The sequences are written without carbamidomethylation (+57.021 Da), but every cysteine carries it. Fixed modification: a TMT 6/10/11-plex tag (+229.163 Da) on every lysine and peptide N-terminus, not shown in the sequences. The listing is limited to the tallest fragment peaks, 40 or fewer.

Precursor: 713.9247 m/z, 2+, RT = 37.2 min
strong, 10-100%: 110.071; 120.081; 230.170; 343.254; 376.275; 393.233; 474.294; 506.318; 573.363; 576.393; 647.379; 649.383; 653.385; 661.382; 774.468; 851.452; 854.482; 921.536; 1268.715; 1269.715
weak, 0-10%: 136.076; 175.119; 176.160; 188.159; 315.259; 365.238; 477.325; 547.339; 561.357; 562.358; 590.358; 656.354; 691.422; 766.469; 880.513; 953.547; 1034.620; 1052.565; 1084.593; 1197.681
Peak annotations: 376.275 is y1 +K, 547.339 is y3 +GN, 661.382 is y4 +N, 774.468 is y5 +L, 921.536 is y6 +F, 1034.620 is y7 +L, 393.233 is b1 +Y, 506.318 is b2 +L, 653.385 is b3 +F, 766.469 is b4 +L, 880.513 is b5 +N, 365.238 is a1, 120.081 is imm F, 136.076 is imm Y, 230.170 is cleaved tag
Ranked matches:
1) YLFLNGNK | 0.99
Mods: only the fixed ones
Formula: C62[13C]8H109N13[15N]2O16
Calculated monoisotopic mass: 1425.8386 Da
Mass error: -2.6 ppm
Backbone bonds with an ion: 6 of 7
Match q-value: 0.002
From protein: Leucine-rich alpha-2-glycoprotein (LRG1, P02750)
Protein positions: 240-247
Measured neutral mass: 1425.835 Da
Order not shown by the fragments: G6-N7

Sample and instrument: Material from Homo sapiens was analysed. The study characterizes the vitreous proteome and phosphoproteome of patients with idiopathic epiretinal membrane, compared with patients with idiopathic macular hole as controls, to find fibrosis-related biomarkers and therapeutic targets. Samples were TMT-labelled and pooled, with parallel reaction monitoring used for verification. Vitreous lysed with protease and phosphatase inhibitors, acetone-precipitated, trypsin-digested, TMT-labelled, high-pH RP fractionated into 9 fractions, IMAC phosphopeptide enrichment; nanoLC-MS/MS on Orbitrap Exploris 480 with FAIMS, DDA HCD. The digestion used trypsin. Mass spectrometer Orbitrap Exploris 480, fragmentation HCD.